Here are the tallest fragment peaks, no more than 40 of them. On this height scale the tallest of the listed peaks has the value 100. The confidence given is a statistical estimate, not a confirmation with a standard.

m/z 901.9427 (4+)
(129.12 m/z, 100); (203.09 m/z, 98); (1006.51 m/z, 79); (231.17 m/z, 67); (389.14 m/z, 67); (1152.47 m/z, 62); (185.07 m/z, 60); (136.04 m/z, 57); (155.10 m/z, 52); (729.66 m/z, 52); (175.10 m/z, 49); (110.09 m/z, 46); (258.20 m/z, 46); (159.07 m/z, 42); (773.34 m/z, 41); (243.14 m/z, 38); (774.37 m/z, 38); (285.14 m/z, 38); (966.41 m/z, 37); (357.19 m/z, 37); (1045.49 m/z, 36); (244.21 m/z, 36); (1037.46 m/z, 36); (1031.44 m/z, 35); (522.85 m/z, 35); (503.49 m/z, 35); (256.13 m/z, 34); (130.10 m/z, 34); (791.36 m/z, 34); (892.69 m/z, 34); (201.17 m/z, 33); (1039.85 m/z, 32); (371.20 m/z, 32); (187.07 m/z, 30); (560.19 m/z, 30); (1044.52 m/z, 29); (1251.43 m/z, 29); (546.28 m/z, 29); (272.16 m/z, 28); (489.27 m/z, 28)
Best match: VMAWMMDTYSMNHGTTVTGVVTGKPIHLGGSLGR
Probability correct: 0.60
Neutral mass: 3603.742 Da
Peak annotations:
(129.12 m/z, 100) none; (203.09 m/z, 98) a2; (1006.51 m/z, 79) y10; (231.17 m/z, 67) b2; (389.14 m/z, 67) none; (1152.47 m/z, 62) none; (185.07 m/z, 60) none; (136.04 m/z, 57) imm. Y; (155.10 m/z, 52) none; (729.66 m/z, 52) none; (175.10 m/z, 49) y1; (110.09 m/z, 46) imm. H; (258.20 m/z, 46) none; (159.07 m/z, 42) imm. W; (773.34 m/z, 41) none; (243.14 m/z, 38) none; (774.37 m/z, 38) none; (285.14 m/z, 38) none; (966.41 m/z, 37) b8; (357.19 m/z, 37) none; (1045.49 m/z, 36) none; (244.21 m/z, 36) none; (1037.46 m/z, 36) none; (1031.44 m/z, 35) none; (522.85 m/z, 35) none; (503.49 m/z, 35) none; (256.13 m/z, 34) none; (130.10 m/z, 34) none; (791.36 m/z, 34) none; (892.69 m/z, 34) none; (201.17 m/z, 33) none; (1039.85 m/z, 32) b29^3 or y30^3; (371.20 m/z, 32) none; (187.07 m/z, 30) none; (560.19 m/z, 30) none; (1044.52 m/z, 29) none; (1251.43 m/z, 29) none; (546.28 m/z, 29) y6; (272.16 m/z, 28) none; (489.27 m/z, 28) y5

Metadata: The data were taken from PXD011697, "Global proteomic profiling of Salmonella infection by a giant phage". In terms of species, the sample is from Salmonella phage SPN3US. Recorded for this sample: material: cells; medium: M9CA medium with glucose. Proteins were proteolysed with trypsin. For these measurements the instrument was Orbitrap Fusion Lumos. Fragments were measured at unit resolution, so match them within 0.5 m/z.